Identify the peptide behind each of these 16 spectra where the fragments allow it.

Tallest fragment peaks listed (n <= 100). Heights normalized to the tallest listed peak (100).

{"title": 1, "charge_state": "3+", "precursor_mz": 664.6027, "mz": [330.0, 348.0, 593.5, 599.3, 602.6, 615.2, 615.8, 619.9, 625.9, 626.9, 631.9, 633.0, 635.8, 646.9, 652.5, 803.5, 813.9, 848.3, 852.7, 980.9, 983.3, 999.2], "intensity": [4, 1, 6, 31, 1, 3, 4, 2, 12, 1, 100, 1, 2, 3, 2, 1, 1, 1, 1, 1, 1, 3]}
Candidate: none found

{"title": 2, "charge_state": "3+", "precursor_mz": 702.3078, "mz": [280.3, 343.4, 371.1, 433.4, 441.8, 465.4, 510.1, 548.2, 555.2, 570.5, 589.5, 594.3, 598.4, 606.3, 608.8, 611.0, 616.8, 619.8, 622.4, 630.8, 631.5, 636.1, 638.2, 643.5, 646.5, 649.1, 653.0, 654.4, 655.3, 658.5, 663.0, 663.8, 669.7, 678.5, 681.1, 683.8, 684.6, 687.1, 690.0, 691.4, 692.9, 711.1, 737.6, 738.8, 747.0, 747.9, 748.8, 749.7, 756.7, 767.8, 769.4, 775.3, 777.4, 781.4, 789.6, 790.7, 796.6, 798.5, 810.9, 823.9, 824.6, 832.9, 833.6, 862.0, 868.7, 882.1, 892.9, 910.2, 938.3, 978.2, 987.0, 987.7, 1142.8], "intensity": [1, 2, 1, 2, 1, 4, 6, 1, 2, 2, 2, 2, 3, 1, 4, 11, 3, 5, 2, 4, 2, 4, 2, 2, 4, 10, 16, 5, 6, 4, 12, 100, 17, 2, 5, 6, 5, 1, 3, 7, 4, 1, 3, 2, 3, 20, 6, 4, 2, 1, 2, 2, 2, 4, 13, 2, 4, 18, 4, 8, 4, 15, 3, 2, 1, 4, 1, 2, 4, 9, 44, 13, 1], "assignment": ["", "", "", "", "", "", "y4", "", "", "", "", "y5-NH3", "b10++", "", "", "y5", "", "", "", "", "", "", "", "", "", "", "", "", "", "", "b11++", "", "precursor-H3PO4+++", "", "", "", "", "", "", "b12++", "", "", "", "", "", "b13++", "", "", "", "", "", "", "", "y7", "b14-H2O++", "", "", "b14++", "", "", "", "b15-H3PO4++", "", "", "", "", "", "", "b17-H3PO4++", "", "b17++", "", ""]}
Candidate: HQPLHSLS(ph)SQEGLTS(ph)PIN (prob. 70%); or HQPLHSLSS(ph)QEGLTS(ph)PIN (prob. 15%); or something else (prob. 15%)
The doubt is over which residue is modified.

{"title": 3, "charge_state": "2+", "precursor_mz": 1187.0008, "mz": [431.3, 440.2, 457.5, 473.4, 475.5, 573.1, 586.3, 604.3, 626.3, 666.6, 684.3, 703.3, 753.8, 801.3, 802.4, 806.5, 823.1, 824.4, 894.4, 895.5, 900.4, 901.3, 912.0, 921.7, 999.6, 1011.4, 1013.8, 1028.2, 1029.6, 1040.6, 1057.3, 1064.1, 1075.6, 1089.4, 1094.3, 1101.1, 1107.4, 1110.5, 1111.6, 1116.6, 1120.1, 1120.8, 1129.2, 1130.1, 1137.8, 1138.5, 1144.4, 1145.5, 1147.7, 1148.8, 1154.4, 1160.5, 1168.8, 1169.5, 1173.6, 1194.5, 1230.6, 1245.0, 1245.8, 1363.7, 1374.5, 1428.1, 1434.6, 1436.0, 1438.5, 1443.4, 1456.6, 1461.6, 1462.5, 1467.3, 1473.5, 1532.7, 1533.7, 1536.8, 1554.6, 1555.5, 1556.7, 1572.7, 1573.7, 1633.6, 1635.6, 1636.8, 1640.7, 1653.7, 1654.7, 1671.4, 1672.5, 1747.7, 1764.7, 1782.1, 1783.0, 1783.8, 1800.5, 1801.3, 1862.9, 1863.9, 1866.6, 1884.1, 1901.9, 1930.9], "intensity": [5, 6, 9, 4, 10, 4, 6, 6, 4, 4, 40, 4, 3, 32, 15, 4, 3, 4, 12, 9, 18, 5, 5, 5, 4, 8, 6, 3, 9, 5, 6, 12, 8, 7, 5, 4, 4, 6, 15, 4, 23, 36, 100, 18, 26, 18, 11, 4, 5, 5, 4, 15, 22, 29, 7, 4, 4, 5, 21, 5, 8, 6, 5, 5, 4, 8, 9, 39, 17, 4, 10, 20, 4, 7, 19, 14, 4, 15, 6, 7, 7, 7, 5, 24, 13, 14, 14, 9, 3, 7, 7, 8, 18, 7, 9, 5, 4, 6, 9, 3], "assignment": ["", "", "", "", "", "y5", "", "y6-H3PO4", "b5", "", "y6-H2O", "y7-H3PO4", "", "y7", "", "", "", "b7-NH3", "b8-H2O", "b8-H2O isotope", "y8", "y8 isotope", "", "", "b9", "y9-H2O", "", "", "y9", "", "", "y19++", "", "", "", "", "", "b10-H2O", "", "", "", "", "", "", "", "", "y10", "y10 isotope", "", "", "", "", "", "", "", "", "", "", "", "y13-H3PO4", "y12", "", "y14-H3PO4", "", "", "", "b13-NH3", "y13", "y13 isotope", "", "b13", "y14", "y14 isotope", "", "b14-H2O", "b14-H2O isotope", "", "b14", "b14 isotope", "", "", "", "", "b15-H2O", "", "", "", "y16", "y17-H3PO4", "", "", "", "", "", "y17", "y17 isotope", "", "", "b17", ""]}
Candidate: VFTYDNTASETDEVVETS(ph)TGK (prob. 55%); or VFTYDNTASETDEVVETST(ph)GK (prob. 35%); or VFTYDNTASETDEVVET(ph)STGK (prob. 5%)
The doubt is over which residue is modified.

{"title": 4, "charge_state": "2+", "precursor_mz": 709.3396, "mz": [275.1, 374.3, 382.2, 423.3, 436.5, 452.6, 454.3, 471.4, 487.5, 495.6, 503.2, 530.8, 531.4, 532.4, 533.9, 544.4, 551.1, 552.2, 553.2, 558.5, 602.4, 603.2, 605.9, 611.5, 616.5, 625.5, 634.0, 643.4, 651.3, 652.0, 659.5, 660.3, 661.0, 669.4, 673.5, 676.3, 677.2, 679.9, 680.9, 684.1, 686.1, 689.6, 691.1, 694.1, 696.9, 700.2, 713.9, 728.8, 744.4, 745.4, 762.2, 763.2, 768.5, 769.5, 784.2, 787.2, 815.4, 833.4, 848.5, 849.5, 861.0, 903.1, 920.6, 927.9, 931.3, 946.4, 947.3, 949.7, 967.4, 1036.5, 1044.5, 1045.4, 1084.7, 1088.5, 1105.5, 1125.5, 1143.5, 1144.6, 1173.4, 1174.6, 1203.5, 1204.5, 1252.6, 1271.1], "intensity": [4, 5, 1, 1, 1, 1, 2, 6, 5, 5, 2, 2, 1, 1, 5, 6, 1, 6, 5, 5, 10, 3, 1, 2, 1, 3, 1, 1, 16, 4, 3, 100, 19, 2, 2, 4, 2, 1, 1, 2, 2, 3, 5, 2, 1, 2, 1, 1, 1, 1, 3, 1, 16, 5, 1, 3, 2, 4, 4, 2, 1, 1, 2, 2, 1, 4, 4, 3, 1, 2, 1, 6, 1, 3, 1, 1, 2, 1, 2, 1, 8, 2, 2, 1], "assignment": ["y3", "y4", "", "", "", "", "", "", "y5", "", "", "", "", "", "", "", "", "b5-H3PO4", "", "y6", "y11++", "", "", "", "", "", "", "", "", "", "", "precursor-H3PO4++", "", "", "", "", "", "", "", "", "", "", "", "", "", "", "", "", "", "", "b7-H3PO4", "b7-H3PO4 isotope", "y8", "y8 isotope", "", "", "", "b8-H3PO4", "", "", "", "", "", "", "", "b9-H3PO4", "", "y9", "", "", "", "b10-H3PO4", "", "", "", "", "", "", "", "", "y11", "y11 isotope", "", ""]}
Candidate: TLS(ph)ST(ph)PLALVGAK (prob. 65%); or TLS(ph)S(ph)TPLALVGAK (prob. 30%)
The doubt is over which residue is modified.

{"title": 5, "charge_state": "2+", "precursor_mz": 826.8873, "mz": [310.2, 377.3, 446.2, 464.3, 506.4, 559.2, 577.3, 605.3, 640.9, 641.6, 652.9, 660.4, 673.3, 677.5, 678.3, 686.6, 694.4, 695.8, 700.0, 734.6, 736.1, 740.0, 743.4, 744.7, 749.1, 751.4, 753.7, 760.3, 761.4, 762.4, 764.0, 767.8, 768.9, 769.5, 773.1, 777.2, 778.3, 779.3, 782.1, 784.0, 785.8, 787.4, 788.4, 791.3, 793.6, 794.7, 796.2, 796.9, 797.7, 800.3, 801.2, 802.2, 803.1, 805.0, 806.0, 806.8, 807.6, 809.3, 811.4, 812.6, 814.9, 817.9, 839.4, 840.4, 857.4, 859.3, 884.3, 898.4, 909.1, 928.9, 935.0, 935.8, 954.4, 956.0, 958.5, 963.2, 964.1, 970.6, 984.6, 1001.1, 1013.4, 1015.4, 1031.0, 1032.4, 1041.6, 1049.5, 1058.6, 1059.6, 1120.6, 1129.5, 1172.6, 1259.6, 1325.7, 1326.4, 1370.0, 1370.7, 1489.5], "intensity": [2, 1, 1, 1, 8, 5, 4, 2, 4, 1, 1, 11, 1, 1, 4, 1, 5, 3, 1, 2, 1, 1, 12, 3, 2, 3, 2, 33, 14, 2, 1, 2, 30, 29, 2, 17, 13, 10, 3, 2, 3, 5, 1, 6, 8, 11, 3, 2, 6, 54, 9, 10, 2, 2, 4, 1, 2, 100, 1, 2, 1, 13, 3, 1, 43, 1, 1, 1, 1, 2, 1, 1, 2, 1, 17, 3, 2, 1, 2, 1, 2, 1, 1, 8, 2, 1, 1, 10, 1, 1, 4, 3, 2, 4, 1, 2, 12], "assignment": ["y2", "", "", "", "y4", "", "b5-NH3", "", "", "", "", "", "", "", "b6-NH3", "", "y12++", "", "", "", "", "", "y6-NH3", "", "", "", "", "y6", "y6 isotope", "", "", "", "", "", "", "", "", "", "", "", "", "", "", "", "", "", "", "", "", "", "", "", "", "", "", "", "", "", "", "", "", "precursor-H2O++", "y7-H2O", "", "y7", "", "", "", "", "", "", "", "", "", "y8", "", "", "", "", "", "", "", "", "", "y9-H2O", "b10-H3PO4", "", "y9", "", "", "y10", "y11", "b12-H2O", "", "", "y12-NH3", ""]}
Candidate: QHQSLTTPSS(ph)PVYK (prob. 95%)
Modifications: phosphorylation on S10; Elemental formula: C69H110N19O26P; Explained intensity: 29%; Bonds covered: 9 of 13

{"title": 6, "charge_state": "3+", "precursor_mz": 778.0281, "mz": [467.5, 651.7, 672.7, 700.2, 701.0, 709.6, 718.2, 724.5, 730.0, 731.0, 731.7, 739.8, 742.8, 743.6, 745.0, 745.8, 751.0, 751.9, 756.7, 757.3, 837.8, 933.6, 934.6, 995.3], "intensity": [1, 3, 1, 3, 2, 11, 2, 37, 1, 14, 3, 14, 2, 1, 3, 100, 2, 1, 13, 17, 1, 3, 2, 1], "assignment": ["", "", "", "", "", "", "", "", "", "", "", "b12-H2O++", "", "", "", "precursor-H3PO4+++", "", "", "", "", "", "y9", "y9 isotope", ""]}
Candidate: (ac)-M(ox)ELESTS(ph)NGRRPPPPAEIGR (prob. 35%); or (ac)-M(ox)ELES(ph)TSNGRRPPPPAEIGR (prob. 20%); or (ac)-M(ox)ELEST(ph)SNGRRPPPPAEIGR (prob. 5%); or something else (prob. 40%)
The doubt is over which residue is modified.

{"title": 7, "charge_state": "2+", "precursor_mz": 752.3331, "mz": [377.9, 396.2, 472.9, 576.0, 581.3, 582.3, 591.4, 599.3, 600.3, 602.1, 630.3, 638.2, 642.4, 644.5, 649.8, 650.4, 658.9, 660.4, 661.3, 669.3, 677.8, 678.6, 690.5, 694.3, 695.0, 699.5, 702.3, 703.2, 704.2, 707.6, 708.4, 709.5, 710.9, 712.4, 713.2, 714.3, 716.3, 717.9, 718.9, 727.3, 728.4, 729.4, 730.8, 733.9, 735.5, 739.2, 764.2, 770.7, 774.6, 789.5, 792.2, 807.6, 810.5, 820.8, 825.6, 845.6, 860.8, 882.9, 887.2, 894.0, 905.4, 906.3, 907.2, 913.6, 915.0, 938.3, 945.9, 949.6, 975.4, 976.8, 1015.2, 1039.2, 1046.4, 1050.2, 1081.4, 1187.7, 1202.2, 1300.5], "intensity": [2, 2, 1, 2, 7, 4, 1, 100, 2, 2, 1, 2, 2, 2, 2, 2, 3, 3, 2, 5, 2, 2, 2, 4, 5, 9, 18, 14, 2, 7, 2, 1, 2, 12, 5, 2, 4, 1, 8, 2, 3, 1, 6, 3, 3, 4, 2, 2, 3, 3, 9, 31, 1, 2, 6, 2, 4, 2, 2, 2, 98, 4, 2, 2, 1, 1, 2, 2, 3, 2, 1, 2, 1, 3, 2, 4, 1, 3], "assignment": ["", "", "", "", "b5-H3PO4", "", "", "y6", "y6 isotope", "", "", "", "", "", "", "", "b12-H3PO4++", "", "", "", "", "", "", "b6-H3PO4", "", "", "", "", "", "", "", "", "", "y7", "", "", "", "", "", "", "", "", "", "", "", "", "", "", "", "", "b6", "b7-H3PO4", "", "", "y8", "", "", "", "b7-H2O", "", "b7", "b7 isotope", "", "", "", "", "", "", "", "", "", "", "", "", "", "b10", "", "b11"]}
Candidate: ST(ph)RS(ph)SLIPNALNA (prob. 25%); or S(ph)TRS(ph)SLIPNALNA (prob. 20%); or STRS(ph)S(ph)LIPNALNA (prob. 15%); or ST(ph)RSS(ph)LIPNALNA (prob. 10%); or something else (prob. 30%)
The doubt is over which residue is modified.

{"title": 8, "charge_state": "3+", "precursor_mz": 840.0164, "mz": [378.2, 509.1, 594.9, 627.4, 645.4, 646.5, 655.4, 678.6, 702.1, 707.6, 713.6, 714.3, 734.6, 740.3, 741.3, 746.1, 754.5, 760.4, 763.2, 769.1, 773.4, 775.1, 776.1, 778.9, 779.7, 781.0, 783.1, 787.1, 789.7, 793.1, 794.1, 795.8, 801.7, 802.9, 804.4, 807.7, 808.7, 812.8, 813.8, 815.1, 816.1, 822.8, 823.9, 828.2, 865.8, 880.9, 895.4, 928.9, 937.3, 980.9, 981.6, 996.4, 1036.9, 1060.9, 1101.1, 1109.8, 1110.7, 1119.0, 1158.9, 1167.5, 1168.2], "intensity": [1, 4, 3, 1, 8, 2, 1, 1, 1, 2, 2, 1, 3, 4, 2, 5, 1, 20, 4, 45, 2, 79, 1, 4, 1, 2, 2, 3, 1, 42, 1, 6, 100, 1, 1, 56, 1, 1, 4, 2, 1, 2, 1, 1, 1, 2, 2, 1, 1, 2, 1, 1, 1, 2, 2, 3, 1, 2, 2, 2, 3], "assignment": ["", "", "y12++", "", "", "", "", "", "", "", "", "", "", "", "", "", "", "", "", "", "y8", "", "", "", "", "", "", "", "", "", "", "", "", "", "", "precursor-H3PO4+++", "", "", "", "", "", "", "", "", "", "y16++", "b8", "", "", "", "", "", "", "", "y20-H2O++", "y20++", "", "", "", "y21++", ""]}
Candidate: AIDEESLHT(ph)SS(ph)GDNEKPAVSSGK (prob. 30%); or AIDEESLHTS(ph)S(ph)GDNEKPAVSSGK (prob. 30%); or AIDEESLHT(ph)S(ph)SGDNEKPAVSSGK (prob. 25%); or something else (prob. 15%)
The doubt is over which residue is modified.

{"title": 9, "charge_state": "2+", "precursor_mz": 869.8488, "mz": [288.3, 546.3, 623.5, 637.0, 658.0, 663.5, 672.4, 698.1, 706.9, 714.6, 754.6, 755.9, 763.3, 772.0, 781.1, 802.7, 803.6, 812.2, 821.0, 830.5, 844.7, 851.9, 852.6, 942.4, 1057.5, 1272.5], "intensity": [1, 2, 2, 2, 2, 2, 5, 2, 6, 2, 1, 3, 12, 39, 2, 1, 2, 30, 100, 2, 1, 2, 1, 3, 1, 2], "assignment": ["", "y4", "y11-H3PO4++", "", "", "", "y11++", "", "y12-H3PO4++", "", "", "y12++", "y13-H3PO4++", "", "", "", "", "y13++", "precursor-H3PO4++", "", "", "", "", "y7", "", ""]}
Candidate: DLS(ph)ASQDS(ph)TKEELR (prob. 65%); or DLS(ph)ASQDST(ph)KEELR (prob. 25%)
The doubt is over which residue is modified.

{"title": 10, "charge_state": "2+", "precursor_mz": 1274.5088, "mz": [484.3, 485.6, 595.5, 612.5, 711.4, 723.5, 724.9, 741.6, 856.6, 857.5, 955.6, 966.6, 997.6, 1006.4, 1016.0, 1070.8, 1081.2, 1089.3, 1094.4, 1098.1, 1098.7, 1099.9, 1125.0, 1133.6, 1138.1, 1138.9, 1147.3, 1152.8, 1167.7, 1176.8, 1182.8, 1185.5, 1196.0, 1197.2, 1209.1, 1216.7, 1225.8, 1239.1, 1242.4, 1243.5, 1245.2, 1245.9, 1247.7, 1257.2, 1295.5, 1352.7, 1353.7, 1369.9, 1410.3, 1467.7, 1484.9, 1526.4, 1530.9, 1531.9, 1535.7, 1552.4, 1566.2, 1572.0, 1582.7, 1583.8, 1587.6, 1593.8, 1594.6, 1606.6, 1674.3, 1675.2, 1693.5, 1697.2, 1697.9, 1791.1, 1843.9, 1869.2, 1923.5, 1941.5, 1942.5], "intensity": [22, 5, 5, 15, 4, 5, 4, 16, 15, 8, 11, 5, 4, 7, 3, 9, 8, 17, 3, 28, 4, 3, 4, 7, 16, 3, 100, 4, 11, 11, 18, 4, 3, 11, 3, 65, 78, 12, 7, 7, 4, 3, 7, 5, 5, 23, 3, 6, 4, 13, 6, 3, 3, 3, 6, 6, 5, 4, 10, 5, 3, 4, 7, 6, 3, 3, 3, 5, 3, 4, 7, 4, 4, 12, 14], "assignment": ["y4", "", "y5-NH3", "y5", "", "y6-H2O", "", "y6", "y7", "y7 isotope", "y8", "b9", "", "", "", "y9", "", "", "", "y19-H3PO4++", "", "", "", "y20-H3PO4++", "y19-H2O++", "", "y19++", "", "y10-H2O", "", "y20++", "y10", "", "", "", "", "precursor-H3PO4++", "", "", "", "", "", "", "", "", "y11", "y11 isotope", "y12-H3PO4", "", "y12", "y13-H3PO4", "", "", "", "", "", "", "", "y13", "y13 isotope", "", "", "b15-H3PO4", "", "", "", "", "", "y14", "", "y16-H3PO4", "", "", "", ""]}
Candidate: LAAPSS(ph)PFDDDS(ph)DDVDEQPLVR (prob. 75%); or LAAPS(ph)SPFDDDS(ph)DDVDEQPLVR (prob. 20%)
The doubt is over which residue is modified.

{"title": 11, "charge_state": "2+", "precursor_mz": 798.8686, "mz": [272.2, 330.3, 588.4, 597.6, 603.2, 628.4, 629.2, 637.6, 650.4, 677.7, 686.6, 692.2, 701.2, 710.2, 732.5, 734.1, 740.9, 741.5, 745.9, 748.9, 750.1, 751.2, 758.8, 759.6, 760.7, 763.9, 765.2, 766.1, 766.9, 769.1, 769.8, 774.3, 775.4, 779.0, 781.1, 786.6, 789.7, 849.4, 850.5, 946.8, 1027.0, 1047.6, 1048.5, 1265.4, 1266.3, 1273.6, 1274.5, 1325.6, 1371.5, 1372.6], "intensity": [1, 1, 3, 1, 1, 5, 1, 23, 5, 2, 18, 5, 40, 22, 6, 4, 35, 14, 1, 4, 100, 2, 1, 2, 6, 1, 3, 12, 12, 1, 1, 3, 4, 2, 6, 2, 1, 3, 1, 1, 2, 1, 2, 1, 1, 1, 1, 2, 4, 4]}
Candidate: unassigned

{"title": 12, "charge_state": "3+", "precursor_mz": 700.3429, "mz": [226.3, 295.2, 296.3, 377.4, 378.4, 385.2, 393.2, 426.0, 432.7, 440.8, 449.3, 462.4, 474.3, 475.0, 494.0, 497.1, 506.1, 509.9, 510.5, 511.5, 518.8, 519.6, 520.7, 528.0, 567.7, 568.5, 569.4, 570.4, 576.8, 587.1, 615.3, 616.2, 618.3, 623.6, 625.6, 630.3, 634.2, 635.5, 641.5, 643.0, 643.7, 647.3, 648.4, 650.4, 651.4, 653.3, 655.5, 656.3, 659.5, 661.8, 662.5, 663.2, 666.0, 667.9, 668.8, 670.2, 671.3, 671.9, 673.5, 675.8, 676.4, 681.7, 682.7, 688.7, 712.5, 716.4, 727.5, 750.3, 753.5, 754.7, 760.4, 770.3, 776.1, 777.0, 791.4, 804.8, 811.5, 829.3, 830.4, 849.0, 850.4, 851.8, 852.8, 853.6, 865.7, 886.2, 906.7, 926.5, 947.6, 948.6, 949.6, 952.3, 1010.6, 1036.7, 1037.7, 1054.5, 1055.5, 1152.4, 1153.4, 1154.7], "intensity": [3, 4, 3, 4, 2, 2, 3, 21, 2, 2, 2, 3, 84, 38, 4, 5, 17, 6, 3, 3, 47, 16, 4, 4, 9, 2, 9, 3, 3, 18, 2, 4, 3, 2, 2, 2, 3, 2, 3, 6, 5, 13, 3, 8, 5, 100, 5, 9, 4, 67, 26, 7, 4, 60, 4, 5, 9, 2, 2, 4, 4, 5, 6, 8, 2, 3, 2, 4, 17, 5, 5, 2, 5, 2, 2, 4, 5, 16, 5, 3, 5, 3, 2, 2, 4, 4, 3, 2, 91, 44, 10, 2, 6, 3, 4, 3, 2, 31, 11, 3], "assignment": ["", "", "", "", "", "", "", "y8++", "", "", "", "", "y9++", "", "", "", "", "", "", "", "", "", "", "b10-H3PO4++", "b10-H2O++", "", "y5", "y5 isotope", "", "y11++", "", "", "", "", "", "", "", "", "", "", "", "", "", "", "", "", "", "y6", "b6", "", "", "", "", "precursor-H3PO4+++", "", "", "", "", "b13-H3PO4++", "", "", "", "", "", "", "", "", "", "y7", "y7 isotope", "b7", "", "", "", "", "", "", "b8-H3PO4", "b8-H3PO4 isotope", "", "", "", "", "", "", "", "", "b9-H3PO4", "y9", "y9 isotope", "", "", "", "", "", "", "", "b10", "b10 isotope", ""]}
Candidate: (ac)-ASSDKQTS(ph)PKPPPSPSPLR (prob. 95%)
Modifications: acetylation on the N-terminus and phosphorylation on S8; Elemental formula: C87H144N25O33P; Explained intensity: 43%; Bonds covered: 8 of 18

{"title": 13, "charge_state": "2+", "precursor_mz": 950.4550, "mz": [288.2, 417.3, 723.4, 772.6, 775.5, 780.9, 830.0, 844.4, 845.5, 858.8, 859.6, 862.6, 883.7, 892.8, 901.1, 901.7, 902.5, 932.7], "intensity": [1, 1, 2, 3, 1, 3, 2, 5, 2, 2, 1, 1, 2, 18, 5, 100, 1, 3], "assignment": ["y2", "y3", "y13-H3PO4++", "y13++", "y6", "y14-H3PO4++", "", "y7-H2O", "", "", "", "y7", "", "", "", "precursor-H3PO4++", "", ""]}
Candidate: LKDLSAS(ph)QDSTKEELR (prob. 40%); or LKDLS(ph)ASQDSTKEELR (prob. 30%); or LKDLSASQDS(ph)TKEELR (prob. 20%); or something else (prob. 10%)
The doubt is over which residue is modified.

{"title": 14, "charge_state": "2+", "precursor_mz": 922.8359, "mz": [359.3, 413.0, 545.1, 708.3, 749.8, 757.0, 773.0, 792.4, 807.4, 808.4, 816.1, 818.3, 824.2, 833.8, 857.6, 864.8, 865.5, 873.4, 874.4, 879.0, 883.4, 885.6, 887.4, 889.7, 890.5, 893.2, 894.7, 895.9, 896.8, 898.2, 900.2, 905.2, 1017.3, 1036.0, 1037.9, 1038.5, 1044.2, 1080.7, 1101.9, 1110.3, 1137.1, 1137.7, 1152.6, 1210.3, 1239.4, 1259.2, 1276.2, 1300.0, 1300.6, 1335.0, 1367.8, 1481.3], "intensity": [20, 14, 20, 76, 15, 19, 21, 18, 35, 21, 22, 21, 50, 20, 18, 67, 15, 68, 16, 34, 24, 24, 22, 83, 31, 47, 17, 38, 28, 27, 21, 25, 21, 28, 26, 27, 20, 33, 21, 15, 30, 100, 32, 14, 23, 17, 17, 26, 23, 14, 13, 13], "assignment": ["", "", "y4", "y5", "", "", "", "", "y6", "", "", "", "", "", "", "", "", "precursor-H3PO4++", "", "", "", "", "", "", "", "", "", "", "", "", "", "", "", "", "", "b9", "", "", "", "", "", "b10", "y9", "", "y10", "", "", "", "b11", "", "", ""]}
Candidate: TFDELSDTEVYEDS(ph)D (prob. 98%)
Modifications: phosphorylation on S14; Elemental formula: C74H106N15O38P; Explained intensity: 27%; Bonds covered: 5 of 14

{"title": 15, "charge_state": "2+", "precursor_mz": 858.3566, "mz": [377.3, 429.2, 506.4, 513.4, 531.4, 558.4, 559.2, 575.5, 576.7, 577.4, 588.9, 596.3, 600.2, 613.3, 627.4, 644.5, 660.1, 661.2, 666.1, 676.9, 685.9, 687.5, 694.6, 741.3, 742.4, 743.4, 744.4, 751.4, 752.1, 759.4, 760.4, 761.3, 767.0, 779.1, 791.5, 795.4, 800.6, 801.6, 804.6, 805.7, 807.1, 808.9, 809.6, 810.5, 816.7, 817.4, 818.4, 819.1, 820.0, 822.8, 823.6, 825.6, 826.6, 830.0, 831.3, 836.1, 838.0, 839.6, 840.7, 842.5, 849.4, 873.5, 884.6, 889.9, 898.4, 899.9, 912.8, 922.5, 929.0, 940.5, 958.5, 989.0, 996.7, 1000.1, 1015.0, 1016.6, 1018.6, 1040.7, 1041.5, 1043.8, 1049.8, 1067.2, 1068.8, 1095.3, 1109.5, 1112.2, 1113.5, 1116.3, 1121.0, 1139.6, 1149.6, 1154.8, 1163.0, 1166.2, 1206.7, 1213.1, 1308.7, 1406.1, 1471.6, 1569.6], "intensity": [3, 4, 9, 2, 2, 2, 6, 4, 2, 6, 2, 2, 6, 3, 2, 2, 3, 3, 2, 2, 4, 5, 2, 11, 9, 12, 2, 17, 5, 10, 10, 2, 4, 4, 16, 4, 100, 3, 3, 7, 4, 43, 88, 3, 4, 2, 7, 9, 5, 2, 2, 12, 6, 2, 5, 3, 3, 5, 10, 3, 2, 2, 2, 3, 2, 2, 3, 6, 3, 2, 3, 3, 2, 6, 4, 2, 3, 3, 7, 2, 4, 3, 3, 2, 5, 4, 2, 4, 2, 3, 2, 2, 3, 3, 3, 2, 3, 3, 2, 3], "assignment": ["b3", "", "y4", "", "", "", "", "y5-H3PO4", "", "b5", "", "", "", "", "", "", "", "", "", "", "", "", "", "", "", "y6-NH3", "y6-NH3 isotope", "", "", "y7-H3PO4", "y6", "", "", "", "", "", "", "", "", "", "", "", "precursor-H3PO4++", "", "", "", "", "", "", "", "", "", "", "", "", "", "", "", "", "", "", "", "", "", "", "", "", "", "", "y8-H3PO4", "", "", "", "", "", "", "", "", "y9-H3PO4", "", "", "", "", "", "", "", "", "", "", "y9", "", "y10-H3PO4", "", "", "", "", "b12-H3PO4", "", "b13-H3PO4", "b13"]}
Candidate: (pyro)-QHQSLTT(ph)PSS(ph)PVYK (prob. 50%); or (pyro)-QHQSLT(ph)TPSS(ph)PVYK (prob. 35%); or (pyro)-QHQSLTT(ph)PS(ph)SPVYK (prob. 5%)
The doubt is over which residue is modified.

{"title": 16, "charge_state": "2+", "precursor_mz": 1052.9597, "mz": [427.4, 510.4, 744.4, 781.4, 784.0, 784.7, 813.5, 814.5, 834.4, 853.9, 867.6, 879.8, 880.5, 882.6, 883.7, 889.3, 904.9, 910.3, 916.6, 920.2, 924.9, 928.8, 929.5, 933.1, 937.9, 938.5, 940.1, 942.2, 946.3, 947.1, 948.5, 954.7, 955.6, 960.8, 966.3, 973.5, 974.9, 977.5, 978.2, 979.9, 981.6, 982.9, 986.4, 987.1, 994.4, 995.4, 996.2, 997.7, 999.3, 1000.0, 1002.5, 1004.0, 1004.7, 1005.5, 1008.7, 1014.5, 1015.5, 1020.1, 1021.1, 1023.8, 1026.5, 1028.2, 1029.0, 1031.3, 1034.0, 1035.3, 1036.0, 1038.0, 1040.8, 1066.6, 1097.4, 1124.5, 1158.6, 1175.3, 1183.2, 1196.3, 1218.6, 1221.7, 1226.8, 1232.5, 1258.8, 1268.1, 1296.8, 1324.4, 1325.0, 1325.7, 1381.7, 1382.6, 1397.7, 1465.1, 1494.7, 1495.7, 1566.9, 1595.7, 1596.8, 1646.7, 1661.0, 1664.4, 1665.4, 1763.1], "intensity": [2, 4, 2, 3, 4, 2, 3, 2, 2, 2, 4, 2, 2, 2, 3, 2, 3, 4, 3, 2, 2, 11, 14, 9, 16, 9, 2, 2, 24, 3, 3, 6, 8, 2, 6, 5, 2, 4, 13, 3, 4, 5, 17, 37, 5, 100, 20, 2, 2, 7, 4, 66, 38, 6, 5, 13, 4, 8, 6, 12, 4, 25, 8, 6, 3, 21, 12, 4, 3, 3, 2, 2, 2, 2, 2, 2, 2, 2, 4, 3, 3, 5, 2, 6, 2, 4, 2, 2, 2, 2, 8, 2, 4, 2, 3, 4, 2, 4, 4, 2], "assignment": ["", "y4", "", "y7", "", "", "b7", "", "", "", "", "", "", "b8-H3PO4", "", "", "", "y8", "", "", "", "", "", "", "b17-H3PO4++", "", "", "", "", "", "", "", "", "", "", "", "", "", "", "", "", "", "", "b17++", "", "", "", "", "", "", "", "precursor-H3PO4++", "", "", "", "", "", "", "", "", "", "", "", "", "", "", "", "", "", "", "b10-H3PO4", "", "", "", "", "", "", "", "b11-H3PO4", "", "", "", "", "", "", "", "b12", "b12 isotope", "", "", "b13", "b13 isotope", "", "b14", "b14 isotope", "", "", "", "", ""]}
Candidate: HQPLHSLS(ph)SQEGLTS(ph)PIN (prob. 45%); or HQPLHS(ph)LSSQEGLTS(ph)PIN (prob. 30%); or HQPLHSLSS(ph)QEGLTS(ph)PIN (prob. 20%)
The doubt is over which residue is modified.

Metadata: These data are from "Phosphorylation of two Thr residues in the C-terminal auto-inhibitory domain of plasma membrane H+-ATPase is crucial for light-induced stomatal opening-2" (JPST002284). Sample species: Arabidopsis thaliana. Guard cell protoplasts, TCA precipitation, urea lysis, reduction/alkylation, Lys-C/trypsin digestion, HAMMOC titania phosphopeptide enrichment, nanoLC C18 (80 min gradient), LTQ-Orbitrap DDA. The sample was digested using trypsin. Measurements were performed with LTQ Orbitrap as the instrument. Fragment m/z values are accurate only to about 0.5.